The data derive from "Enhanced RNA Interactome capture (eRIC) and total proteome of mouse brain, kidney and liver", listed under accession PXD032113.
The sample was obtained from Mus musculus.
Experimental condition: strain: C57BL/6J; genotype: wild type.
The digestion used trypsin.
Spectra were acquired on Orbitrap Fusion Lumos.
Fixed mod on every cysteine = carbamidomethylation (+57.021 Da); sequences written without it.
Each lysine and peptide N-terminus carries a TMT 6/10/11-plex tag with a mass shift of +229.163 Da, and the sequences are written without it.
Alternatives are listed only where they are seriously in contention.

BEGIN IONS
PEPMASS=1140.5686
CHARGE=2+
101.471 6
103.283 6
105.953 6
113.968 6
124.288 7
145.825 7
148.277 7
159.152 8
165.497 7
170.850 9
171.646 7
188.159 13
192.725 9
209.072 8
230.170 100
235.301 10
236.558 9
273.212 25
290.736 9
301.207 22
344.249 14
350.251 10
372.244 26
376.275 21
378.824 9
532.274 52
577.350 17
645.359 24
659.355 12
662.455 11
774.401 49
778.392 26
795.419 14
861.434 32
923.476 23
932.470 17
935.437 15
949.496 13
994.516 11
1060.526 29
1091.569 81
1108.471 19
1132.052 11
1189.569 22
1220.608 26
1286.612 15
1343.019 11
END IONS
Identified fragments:
376.275  y1 +K
577.350  y3 +SN
795.419  y4 +W[+31.9898]
923.476  y6 +GA
994.516  y7 +A
1091.569  y8 +P
1220.608  y9 +E
301.207  b1 +A
372.244  b2 +A
532.274  b3 +C
645.359  b4 +L
774.401  b5 +E
861.434  b6 +S
932.470  b7 +A
1060.526  b8 +Q
1189.569  b9 +E
1286.612  b10 +P
778.392  y4-NH3
273.212  a1
344.249  a2
1132.052  precursor-NH3^2
230.170  cleaved tag
Top candidate: AACLESAQEPAGAW[+31.9898]SNK
Chance of being right: 90%
Chemical formula: C91[13C]8H156N24[15N]2O33S | Matched intensity: 74% | Cleavages seen: 14 of 16 | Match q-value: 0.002 | Source protein: Vigilin (Hdlbp, Q8VDJ3) | Position in protein: 51-67 | Neutral mass: 2279.123 Da